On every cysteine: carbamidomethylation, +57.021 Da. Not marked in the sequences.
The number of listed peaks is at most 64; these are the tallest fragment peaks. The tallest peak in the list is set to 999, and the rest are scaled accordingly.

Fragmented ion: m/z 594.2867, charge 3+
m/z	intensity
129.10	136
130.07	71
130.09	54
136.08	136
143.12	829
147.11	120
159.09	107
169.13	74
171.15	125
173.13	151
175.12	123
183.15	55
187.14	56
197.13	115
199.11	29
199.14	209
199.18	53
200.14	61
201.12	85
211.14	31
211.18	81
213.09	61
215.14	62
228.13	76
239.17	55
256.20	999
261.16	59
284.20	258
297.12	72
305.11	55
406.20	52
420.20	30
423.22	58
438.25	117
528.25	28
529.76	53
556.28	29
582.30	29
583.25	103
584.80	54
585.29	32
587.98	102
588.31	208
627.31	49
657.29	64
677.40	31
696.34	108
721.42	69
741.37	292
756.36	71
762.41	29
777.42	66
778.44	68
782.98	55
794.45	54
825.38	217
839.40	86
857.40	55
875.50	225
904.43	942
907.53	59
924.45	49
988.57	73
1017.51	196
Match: VPPDFAETVELCFEK - 99%
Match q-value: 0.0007; Protein's organism: Psylliodes chrysocephalus
Assigned peaks:
129.10	136	y1-H2O
130.07	71	?
130.09	54	y1-NH3
136.08	136	?
143.12	829	?
147.11	120	y1
159.09	107	?
169.13	74	a2
171.15	125	?
173.13	151	?
175.12	123	?
183.15	55	?
187.14	56	?
197.13	115	b2
199.11	29	?
199.14	209	?
199.18	53	?
200.14	61	?
201.12	85	?
211.14	31	?
211.18	81	?
213.09	61	?
215.14	62	?
228.13	76	?
239.17	55	?
256.20	999	?
261.16	59	?
284.20	258	?
297.12	72	?
305.11	55	?
406.20	52	y3-NH3
420.20	30	?
423.22	58	y3
438.25	117	?
528.25	28	?
529.76	53	?
556.28	29	b5
582.30	29	?
583.25	103	y4
584.80	54	?
585.29	32	?
587.98	102	?
588.31	208	?
627.31	49	b6
657.29	64	?
677.40	31	?
696.34	108	y5
721.42	69	?
741.37	292	?
756.36	71	b7
762.41	29	?
777.42	66	?
778.44	68	?
782.98	55	?
794.45	54	?
825.38	217	y6
839.40	86	b8-H2O
857.40	55	b8
875.50	225	?
904.43	942	?
907.53	59	?
924.45	49	y7
988.57	73	?
1017.51	196	?

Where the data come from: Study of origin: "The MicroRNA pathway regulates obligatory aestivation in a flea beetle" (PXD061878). The sample was sourced from Psylliodes chrysocephalus. Recorded for this sample: material: whole body, adult females (pool of 4). Peptides were generated by digestion with trypsin. Fragment spectra were generated by HCD and measured on Q Exactive.